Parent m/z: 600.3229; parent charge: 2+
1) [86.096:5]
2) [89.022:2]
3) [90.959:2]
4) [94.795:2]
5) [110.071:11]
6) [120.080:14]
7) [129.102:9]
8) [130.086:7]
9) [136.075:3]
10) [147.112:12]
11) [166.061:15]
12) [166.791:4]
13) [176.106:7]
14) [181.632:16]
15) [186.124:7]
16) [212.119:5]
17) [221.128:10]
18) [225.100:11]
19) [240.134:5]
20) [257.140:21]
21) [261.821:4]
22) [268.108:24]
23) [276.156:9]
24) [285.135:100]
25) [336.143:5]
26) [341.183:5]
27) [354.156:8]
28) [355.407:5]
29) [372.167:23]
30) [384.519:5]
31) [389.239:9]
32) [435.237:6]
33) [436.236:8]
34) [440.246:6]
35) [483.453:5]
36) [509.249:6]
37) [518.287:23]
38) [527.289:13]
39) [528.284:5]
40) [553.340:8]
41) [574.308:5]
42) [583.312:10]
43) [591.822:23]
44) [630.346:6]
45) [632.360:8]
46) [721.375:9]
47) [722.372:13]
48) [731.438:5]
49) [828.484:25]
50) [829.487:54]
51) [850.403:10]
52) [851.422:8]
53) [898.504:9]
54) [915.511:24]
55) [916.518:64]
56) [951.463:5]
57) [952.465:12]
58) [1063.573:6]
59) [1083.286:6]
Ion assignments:
mz,ion
147.11,y1 +K
276.16,y2 +E
389.24,y3 +I
632.36,y6 +SGV
731.44,y7 +V
828.48,y8 +P
915.51,y9 +S
285.14,b2 +FH
372.17,b3 +S
129.10,y1-H2O
130.09,y1-NH3
354.16,b3-H2O
257.14,a2
225.10,int(HS)
341.18,int(PVSG)
86.10,Imm-L/I
110.07,Imm-H
120.08,Imm-F
Suggested sequence: FHSPVSGVIEK - 0.99
Precursor error: -2.8 ppm
Explained intensity: 41%
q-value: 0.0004
Observed mass: 1198.631 Da
Residues whose order the peaks leave open: F1-H2, S6-V8

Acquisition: The sample was prepared from Arabidopsis thaliana. The sample: genotype: DCS2 overexpression (YFP tag); treatment: immunoprecipitation bait DCS2 (YFP tag). Protease: trypsin. MS instrument: Orbitrap Fusion | fragmentation: HCD.